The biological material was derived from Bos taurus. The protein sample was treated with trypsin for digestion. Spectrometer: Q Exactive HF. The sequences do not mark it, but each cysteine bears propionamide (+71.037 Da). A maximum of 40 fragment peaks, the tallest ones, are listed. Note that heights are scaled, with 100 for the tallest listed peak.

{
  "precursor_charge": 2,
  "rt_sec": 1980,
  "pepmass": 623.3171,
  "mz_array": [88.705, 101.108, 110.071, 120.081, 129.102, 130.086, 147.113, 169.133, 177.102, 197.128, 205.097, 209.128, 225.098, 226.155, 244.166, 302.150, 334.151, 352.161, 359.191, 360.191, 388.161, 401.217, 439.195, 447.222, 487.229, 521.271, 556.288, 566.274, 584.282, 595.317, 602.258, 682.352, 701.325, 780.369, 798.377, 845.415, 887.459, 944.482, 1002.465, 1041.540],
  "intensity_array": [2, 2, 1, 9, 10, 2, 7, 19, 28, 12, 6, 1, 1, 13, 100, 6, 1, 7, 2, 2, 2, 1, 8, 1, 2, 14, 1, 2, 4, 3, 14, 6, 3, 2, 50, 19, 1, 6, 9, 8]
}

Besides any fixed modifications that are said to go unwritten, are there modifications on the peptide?
The answer is no.

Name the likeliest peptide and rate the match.
GFPVYSHVDPK
Confidence: 0.99
Close rivals: none in contention

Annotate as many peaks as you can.
147.113 y1 | 244.166 y2 | 359.191 y3 | 595.317 y5 | 682.352 y6 | 845.415 y7 | 944.482 y8 | 1041.540 y9 | 521.271 y9^2 | 205.097 b2 | 302.150 b3 | 401.217 b4 | 1002.465 b9 | 129.102 y1-18 | 130.086 y1-17 | 226.155 y2-18 | 177.102 a2 | 169.133 internal PV-28 | 197.128 internal PV | 225.098 internal SH | 352.161 internal HVD | 360.191 internal PVY | 388.161 internal YSH | 439.195 internal SHVD | 447.222 internal PVYS | 487.229 internal VYSH | 584.282 internal PVYSH | 101.108 immonium K | 110.071 immonium H | 120.081 immonium F

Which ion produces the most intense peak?
The signal at m/z 244.166 is annotated y2: the last 2 residues (PK), charge 1+.

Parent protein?
Glycine N-acyltransferase (GLYAT, Q2KIR7), residues 257 to 267.

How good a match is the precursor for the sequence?
The calculated m/z comes out at 623.3168, for an error of +0.5 ppm.

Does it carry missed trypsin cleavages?
Missed sites: 0.